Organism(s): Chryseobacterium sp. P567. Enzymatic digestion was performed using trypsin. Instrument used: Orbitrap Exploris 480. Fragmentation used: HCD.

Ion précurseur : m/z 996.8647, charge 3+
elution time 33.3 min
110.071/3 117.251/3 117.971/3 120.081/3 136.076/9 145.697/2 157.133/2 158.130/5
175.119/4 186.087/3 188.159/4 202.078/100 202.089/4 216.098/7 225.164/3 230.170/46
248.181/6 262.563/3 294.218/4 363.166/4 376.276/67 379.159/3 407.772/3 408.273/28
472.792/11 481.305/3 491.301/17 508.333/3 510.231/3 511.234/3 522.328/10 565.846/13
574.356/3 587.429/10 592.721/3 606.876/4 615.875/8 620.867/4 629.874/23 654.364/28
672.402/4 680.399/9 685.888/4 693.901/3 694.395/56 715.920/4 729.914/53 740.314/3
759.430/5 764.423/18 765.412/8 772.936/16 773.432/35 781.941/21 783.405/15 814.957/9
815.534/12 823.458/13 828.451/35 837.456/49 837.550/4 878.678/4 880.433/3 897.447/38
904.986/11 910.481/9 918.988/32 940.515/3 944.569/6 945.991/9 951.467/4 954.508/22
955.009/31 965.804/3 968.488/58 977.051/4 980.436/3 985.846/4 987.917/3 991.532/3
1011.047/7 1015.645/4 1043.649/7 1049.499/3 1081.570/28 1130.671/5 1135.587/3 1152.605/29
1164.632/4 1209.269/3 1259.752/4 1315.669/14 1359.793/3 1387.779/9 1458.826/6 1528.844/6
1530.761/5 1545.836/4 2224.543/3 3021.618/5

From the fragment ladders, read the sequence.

The precursor at m/z 996.8647 with charge 3+ has a neutral mass of 2987.572 Da.

y ions in order from the C-terminus, measured from water plus a proton (19.018):
y1 376.276: +357.258 = K(+229.16)
y2 491.301: +115.025 = D
y3 654.364: +163.063 = Y
y4 783.405: +129.041 = E
y5 897.447: +114.042 = N
y6 968.488: +71.041 = A
y7 1081.570: +113.082 = L/I
y8 1152.605: +71.035 = A
y9 1315.669: +163.064 = Y
y11 1530.761: +215.092 = a gap, perhaps N + T, or Q + S
From the last y ion up to MH+: 1457.82 = a stretch of undetermined residues

Here is the b series, read from the N-terminus and starting from a proton (1.007):
b1 587.429: +586.422 = K(+229.16) with the terminal +229.16
b3 815.534: +228.105 = a gap, perhaps D + L/I, or E + V, or M + P, or N + N
b4 944.569: +129.035 = E
b5 1043.649: +99.080 = V
b6 1130.671: +87.022 = S
b8 1387.779: +257.108 = a gap, perhaps A + W, or E + Q
b9 1458.826: +71.047 = A

These singly charged ions give only part of the sequence: [TMT6plex]-K[TMT6plex][228.105]EVS[257.108]A[215.092]YALANEYDK[TMT6plex]. L = Leu or Ile.

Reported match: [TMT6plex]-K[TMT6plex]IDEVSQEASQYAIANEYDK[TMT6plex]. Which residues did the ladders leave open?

ID accounts for the 228.105 gap (calc. 228.111).
QE accounts for the 257.108 gap (calc. 257.101).
SQ accounts for the 215.092 gap (calc. 215.091).
Total: 2987.570 Da calculated, 2987.572 Da from the precursor.

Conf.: very strong
Ion assignments:
- Imm-Y, 136.076
- int. AN, 186.087
- int. SQ, 216.098
- whole tag, 230.170
- b1++, 294.218
- int. QYA, 363.166
- y1, 376.276
- int. SQY, 379.159
- b3++, 408.273
- b4++, 472.792
- y2, 491.301
- b5++, 522.328
- b6++, 565.846
- b1, 587.429
- b7-H2O++, 620.867
- b7++, 629.874
- y3, 654.364
- b8-NH3++, 685.888
- b8++, 694.395
- b9++, 729.914
- b10-H2O++, 764.423
- b10++, 773.432
- y4, 783.405
- b3, 815.534
- b11-H2O++, 828.451
- b11++, 837.456
- y5-NH3, 880.433
- y5, 897.447
- b12-NH3++, 910.481
- b12++, 918.988
- b4, 944.569
- b13-NH3++, 945.991
- y6-NH3, 951.467
- b13++, 954.508
- b13++ isotope, 955.009
- y6, 968.488
- b14++, 1011.047
- b5, 1043.649
- y7, 1081.570
- b6, 1130.671
- y8-NH3, 1135.587
- y8, 1152.605
- y9, 1315.669
- a8, 1359.793
- b8, 1387.779
- b9, 1458.826
- y11, 1530.761
- b10, 1545.836